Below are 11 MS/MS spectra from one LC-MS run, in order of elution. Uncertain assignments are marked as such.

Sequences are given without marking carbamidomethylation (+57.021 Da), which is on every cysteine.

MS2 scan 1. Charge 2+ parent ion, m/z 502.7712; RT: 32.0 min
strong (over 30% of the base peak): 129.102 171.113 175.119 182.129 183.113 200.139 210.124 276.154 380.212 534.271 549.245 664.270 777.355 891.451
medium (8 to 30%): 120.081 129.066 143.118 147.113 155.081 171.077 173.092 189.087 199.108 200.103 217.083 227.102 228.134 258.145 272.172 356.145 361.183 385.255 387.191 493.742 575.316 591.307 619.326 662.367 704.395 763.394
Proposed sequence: IGASTALSER
Confidence in the match: 85%
Molecular formula: C41H73N13O16 | Precursor mass error: -2.0 ppm | Bond coverage: 5 of 9 | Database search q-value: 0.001 | Source protein: Acid-CoA ligase (Rmet_2198, Q1LL99) | Organism: Cupriavidus metallidurans | Observed mass: 1003.528 Da
Annotation: {"a2": 143.118, "b2": 171.113, "y1": 175.119, "y5": 575.316, "y7": 763.394, "y9": 891.451}
Probably mixed in: QVIDGMADR [z=2] - b2 228.134, y3 361.183, y5 549.245, y6 664.270, y7 777.355

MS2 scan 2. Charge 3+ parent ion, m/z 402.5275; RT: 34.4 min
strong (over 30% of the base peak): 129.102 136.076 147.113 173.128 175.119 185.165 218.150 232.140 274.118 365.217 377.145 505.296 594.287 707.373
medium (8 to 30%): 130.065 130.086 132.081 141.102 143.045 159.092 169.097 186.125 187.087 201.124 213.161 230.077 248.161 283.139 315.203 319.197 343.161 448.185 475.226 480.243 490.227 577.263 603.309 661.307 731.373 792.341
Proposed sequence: no peptide assigned
Observed mass: 1204.561 Da

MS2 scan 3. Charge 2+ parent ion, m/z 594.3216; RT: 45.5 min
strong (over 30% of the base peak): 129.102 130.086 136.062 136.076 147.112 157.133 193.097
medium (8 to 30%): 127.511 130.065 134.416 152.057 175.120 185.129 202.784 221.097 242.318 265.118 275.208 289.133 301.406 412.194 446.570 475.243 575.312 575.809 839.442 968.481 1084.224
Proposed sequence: unknown
Observed mass: 1186.629 Da

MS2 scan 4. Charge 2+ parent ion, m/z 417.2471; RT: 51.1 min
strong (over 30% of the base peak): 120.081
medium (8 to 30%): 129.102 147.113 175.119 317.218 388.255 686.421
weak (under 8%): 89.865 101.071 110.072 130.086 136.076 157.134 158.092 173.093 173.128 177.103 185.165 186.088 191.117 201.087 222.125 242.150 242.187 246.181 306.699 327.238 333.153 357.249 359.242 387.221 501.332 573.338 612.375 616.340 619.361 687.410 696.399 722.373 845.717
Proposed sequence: FGQLAGIK
Confidence in the match: 90%
Molecular formula: C39H64N10O10 | Precursor mass error: -1.2 ppm | Bond coverage: 5 of 7 | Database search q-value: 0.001 | Source protein: Extra-cytoplasmic solute receptor (bug, Q1LBX6) | Organism: Cupriavidus metallidurans | Observed mass: 832.480 Da
Annotation: {"imm(Q)": 101.071, "imm(F)": 120.081, "y1-H2O": 129.102, "y1-NH3": 130.086, "y1": 147.113, "int GQ-CO": 158.092, "a2": 177.103, "int GQ": 186.088, "int QL": 242.150, "y2-H2O": 242.187, "y3": 317.218, "b3": 333.153, "y4": 388.255, "y5": 501.332, "y6-NH3": 612.375, "y7": 686.421}

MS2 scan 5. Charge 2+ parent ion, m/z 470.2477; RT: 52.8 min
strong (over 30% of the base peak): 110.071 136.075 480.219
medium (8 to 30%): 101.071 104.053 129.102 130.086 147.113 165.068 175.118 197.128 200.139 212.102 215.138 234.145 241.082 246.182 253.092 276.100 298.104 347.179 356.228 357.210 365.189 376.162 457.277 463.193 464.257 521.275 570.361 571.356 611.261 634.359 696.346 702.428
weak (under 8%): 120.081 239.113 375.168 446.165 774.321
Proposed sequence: [-17.0265]-QEGAPSVLR
Confidence in the match: 50%
Observed mass: 938.481 Da
Annotation: {"imm(Q)": 101.071, "y1": 175.118, "b2": 241.082, "b3": 298.104, "y4-NH3": 457.277, "y5": 571.356}

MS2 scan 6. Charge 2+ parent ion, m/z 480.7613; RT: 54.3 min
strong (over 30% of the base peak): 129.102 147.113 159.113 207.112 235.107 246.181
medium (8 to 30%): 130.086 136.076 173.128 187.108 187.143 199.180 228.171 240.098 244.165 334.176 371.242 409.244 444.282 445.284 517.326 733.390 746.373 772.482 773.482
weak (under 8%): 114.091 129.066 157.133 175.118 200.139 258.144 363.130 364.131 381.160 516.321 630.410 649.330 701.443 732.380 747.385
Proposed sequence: TLPYDPVR
Confidence in the match: 65%
Observed mass: 959.508 Da
Annotation: {"imm(Y)": 136.076, "y1": 175.118, "a2": 187.143, "y3": 371.242, "y5": 649.330, "y6": 746.373}

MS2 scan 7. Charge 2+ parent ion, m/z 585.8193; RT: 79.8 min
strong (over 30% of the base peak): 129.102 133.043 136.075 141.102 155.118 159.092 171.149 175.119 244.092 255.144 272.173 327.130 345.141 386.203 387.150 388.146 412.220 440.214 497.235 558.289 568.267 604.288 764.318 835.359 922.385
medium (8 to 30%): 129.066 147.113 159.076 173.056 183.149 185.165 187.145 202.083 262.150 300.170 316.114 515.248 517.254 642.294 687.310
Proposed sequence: LGLGPDVCLAR
Confidence in the match: 55%
Observed mass: 1169.624 Da
Annotation: {"imm(C(cam))": 133.043, "y1": 175.119}

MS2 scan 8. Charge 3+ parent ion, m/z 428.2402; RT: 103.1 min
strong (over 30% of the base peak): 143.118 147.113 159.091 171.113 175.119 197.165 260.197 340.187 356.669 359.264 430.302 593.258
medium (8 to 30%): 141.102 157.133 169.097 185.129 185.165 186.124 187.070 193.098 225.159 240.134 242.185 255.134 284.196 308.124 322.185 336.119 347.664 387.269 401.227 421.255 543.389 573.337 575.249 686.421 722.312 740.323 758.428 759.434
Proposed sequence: none found
Observed mass: 1281.699 Da

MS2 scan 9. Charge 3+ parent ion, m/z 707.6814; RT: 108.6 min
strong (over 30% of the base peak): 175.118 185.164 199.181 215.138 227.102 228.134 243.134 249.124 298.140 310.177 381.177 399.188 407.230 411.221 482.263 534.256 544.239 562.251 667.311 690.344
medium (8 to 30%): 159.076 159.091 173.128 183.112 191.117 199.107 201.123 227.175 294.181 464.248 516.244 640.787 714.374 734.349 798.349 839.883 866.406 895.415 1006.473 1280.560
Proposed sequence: LLEESGVIGGYHAWFDAEK
Confidence in the match: 55%
Observed mass: 2120.022 Da
Annotation: {"imm(W)": 159.091, "a2": 199.181, "b2": 227.175, "y11++": 640.787, "y7": 866.406, "y11": 1280.560}

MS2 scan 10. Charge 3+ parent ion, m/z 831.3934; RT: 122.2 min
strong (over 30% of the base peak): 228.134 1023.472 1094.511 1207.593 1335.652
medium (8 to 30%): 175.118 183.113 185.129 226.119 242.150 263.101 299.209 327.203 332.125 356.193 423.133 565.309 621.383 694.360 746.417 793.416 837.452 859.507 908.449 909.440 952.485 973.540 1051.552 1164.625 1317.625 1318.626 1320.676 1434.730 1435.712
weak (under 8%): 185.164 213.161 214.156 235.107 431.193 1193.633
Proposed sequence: FDCVIFDCDGVLVDSEPIVHR
Confidence in the match: 90%
Molecular formula: C109H166N28O35S2 | Precursor mass error: +2.9 ppm | Bond coverage: 8 of 20 | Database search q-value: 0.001 | Source protein: HAD-superfamily hydrolase, subfamily IA (Rmet_0110, Q1LS80) | Organism: Cupriavidus metallidurans | Observed mass: 2491.158 Da
Annotation: {"y1": 175.118, "a2": 235.107, "b2": 263.101, "b3": 423.133, "y5": 621.383, "y7": 837.452, "y8": 952.485, "y9": 1051.552, "y10": 1164.625}

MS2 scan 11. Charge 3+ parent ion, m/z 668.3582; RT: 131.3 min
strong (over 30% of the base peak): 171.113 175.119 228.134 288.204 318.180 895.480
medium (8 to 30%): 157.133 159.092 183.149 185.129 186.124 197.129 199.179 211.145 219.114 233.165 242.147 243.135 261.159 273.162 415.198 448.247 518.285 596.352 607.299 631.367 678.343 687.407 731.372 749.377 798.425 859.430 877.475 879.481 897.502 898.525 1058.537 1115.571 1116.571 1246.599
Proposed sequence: VAFLGLGVMGYPMAGHLAAK
Confidence in the match: 90%
Molecular formula: C93H147N23O22S2 | Precursor mass error: -0.2 ppm | Bond coverage: 8 of 19 | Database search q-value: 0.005 | Source protein: NADP oxidoreductase, coenzyme F420-dependent:6-phosphogluconate dehydrogenase, NAD-binding (Rmet_4459, Q1LEV2) | Organism: Cupriavidus metallidurans | Observed mass: 2002.053 Da
Annotation: {"b2": 171.113, "int GLG": 228.134, "b3": 318.180, "y9++": 448.247, "y6": 596.352, "int PMAGHL": 607.299, "y8": 798.425, "y9": 895.480, "y10": 1058.537, "y11": 1115.571, "y11 isotope": 1116.571, "y12": 1246.599}

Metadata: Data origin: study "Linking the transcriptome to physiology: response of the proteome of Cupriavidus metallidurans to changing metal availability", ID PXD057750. The sample material stems from Cupriavidus metallidurans CH34. Sample details: medium: Tris-buffered mineral salt medium with sodium gluconate. Digest: trypsin. Measured on Orbitrap Exploris 480 (HCD).